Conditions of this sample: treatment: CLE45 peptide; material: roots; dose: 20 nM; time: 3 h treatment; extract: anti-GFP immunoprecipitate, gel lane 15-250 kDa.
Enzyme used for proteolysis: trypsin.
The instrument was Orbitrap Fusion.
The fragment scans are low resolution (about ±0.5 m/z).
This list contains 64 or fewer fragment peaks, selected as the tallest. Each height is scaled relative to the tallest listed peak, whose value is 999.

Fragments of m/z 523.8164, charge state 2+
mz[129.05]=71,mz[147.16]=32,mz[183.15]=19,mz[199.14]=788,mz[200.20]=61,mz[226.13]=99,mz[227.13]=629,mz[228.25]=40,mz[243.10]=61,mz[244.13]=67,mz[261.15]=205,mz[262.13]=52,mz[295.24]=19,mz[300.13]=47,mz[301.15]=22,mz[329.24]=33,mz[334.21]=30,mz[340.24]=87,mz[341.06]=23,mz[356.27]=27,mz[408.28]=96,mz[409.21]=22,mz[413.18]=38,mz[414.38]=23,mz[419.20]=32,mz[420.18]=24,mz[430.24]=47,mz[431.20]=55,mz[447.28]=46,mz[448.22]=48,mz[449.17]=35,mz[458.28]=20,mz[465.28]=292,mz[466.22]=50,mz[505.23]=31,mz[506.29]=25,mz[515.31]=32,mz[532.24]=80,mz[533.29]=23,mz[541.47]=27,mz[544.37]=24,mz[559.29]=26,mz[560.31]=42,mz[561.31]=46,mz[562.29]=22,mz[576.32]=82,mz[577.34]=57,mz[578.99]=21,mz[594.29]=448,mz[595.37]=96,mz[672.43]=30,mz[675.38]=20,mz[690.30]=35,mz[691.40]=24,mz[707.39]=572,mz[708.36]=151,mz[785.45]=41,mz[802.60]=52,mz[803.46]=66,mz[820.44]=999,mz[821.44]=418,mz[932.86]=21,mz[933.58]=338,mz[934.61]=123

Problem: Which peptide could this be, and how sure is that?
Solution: ILLLEGFNK - 99%

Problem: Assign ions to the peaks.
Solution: y7 at 820.44 | a2 at 199.14 | b2 at 227.13 | y6 at 707.39 | y5 at 594.29 | y7 isotope at 821.44 | y8 at 933.58 | y4 at 465.28 | y2 at 261.15 | y6 isotope at 708.36 | y8 isotope at 934.61 | y3 at 408.28 | y5 isotope at 595.37 | b3 at 340.24 | y5-H2O at 576.32 | y1-H2O at 129.05 | y2-NH3 at 244.13 | y7-NH3 at 803.46 | y2-H2O at 243.10 | y4 isotope at 466.22 | y4-NH3 at 448.22 | y4-H2O at 447.28 | y6-NH3 at 690.30 | y1 at 147.16 | y3 isotope at 409.21